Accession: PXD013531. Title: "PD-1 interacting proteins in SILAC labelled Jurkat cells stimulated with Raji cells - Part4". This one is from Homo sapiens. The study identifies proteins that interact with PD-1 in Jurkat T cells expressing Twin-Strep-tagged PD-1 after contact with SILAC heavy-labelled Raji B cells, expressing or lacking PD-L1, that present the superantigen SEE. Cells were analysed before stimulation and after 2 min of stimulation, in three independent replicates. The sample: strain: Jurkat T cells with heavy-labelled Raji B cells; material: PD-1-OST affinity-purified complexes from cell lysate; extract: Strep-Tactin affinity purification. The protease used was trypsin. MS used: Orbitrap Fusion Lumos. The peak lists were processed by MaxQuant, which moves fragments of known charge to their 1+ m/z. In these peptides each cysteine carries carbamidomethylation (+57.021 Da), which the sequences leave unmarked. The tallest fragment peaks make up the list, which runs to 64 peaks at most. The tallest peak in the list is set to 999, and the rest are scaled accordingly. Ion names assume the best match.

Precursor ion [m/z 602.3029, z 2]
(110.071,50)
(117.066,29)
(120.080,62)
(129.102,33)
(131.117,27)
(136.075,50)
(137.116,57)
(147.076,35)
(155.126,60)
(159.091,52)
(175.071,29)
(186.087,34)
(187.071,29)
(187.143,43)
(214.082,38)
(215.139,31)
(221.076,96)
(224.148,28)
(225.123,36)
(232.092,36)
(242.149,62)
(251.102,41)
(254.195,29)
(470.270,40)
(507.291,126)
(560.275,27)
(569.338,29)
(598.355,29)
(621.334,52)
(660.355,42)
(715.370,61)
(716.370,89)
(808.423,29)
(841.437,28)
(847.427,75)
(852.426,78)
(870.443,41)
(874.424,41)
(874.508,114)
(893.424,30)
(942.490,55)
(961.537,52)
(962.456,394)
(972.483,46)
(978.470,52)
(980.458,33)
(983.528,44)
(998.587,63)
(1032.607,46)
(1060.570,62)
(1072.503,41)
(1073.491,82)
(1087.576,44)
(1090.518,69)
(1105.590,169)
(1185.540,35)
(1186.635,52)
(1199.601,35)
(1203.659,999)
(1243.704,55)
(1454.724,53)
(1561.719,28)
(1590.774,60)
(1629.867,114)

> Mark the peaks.
155.126,y1
470.270,y4
569.338,y5
847.427,y7
962.456,y8
1090.518,y9
242.149,b2
137.116,y1-18
1072.503,y9-18
1073.491,y9-17
225.123,b2-17
136.075,imm(Y)

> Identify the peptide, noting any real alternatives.
- IQDYDVSLDK[+8.0142] 99%